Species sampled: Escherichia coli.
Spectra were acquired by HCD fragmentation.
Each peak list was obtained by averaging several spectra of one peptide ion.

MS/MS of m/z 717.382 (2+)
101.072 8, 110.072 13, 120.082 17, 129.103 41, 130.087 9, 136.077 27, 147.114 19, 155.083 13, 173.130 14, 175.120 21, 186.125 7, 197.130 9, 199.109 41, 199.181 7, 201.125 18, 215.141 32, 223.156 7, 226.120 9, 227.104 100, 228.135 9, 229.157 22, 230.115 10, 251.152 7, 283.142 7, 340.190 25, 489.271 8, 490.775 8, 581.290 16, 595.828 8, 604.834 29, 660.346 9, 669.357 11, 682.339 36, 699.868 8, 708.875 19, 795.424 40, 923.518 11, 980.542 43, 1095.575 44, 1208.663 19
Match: PELNGKLTGMAFR
P(correct): 99%
Modified residues: none
Elemental formula: C63H104N18O18S
Protein match: Glyceraldehyde-3-phosphate dehydrogenase A (gapA, P0A9B2)
Fragment ions: 120.08 [immonium F], 175.12 [y1], 186.13 [internal GK], 197.13 [internal LT-H2O], 199.11 [a2], 215.14 [internal LT], 227.10 [b2], 228.14 [internal LN], 340.19 [b3], 490.78 [y9^2+], 581.29 [y5], 595.83 [y11-NH3^2+], 660.35 [y12-NH3^2+], 682.34 [y6], 708.88 [prec-NH3^2+], 795.42 [y7], 923.52 [y8], 980.54 [y9]